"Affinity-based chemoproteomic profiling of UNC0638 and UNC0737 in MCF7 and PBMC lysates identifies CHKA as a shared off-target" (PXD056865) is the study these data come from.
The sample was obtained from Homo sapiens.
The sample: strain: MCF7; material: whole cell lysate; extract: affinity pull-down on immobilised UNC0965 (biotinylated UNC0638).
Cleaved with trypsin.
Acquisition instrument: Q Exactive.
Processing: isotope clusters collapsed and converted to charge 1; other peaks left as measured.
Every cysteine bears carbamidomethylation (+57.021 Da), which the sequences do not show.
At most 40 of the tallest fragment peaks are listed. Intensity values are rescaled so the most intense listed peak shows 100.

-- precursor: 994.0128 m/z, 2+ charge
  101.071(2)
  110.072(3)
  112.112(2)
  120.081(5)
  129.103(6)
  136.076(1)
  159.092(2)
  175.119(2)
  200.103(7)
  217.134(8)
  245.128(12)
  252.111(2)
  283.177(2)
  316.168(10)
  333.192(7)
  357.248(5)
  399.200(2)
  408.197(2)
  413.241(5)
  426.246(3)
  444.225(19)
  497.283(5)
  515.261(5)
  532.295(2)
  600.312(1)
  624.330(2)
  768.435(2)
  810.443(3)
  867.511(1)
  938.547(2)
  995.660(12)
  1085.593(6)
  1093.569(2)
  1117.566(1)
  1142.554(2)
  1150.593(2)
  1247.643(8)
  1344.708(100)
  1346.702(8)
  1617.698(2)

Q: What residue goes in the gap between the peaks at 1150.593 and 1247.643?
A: gap=97.050; residue=proline (P); residue mass=97.053

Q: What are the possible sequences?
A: AQPFAQPPGPWPLSSPGPR
Reliability: confident

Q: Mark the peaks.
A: [(175.119, "y1"), (426.246, "y4"), (600.312, "y6"), (810.443, "y8"), (1093.569, "y10"), (1150.593, "y11"), (1247.643, "y12"), (624.330, "y12^2+"), (1344.708, "y13"), (200.103, "b2"), (444.225, "b4"), (515.261, "b5"), (217.134, "internal PF-CO"), (245.128, "internal PF"), (316.168, "internal PFA"), (101.071, "imm(Q)"), (120.081, "imm(F)"), (159.092, "imm(W)")]